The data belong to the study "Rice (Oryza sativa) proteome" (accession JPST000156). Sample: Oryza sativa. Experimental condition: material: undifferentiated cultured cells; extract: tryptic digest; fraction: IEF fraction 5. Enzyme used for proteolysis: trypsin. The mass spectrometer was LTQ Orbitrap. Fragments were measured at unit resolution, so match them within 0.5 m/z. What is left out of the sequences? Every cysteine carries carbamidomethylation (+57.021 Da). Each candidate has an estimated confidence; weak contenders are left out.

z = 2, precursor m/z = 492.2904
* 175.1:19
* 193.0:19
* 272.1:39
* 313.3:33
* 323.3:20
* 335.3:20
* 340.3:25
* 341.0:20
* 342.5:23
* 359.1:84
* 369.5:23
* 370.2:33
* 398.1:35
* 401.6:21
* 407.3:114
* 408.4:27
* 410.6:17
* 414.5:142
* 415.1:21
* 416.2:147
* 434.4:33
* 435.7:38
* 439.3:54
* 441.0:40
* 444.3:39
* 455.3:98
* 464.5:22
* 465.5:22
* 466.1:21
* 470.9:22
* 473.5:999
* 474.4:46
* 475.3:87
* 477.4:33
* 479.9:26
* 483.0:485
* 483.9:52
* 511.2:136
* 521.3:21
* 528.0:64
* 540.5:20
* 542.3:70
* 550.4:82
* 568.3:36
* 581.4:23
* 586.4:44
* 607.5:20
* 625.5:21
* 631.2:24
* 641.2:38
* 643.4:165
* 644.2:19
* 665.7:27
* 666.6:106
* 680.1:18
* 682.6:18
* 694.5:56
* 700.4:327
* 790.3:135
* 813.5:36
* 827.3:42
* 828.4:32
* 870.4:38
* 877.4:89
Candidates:
  LGLGGLGGSPR (confidence 99%)
Molecular formula: C42H74N14O13; Theoretical neutral mass: 982.5560 Da; Mass error: +10.4 ppm; Intensity explained: 63%; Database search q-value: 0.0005; Stretches of unproven order: none
Peak annotations:
* 175.1:19 = y1
* 193.0:19 = unknown
* 272.1:39 = y2
* 313.3:33 = unknown
* 323.3:20 = b4-H2O
* 335.3:20 = unknown
* 340.3:25 = unknown
* 341.0:20 = unknown
* 342.5:23 = unknown
* 359.1:84 = y3
* 369.5:23 = unknown
* 370.2:33 = unknown
* 398.1:35 = unknown
* 401.6:21 = unknown
* 407.3:114 = y9(2+)
* 408.4:27 = unknown
* 410.6:17 = unknown
* 414.5:142 = unknown
* 415.1:21 = unknown
* 416.2:147 = y4
* 434.4:33 = unknown
* 435.7:38 = unknown
* 439.3:54 = unknown
* 441.0:40 = unknown
* 444.3:39 = unknown
* 455.3:98 = y5-H2O
* 464.5:22 = unknown
* 465.5:22 = unknown
* 466.1:21 = unknown
* 470.9:22 = unknown
* 473.5:999 = y5
* 474.4:46 = y5 isotope
* 475.3:87 = unknown
* 477.4:33 = unknown
* 479.9:26 = unknown
* 483.0:485 = precursor-H2O(2+)
* 483.9:52 = unknown
* 511.2:136 = b6
* 521.3:21 = unknown
* 528.0:64 = unknown
* 540.5:20 = unknown
* 542.3:70 = unknown
* 550.4:82 = b7-H2O
* 568.3:36 = unknown
* 581.4:23 = unknown
* 586.4:44 = y6
* 607.5:20 = unknown
* 625.5:21 = unknown
* 631.2:24 = unknown
* 641.2:38 = unknown
* 643.4:165 = y7
* 644.2:19 = y7 isotope
* 665.7:27 = unknown
* 666.6:106 = unknown
* 680.1:18 = unknown
* 682.6:18 = unknown
* 694.5:56 = b9-H2O
* 700.4:327 = y8
* 790.3:135 = unknown
* 813.5:36 = y9
* 827.3:42 = unknown
* 828.4:32 = unknown
* 870.4:38 = y10
* 877.4:89 = unknown